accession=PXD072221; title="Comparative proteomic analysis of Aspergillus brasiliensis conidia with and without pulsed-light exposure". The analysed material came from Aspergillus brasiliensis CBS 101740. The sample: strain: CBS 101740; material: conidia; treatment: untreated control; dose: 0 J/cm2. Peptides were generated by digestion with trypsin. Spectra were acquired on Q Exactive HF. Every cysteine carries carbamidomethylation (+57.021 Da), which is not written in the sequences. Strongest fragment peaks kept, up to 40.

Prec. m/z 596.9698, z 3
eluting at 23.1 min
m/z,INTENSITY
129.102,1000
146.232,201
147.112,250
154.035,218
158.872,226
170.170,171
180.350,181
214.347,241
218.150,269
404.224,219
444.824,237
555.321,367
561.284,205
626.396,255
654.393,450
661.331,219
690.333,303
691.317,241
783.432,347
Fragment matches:
y1 +K	147.112
y2 +A	218.150
y5 +DVE	561.284
y6 +E	690.333
b5	555.321
b6 +V	654.393
b7 +E	783.432
y1-H2O	129.102
a6	626.396
Call: LREVGVETSQEDVEAK
P(correct): 90%
Modifications: none; Precursor mass error: -1.4 ppm; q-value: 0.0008; Taxon: Aspergillus brasiliensis; Observed mass: 1787.888 Da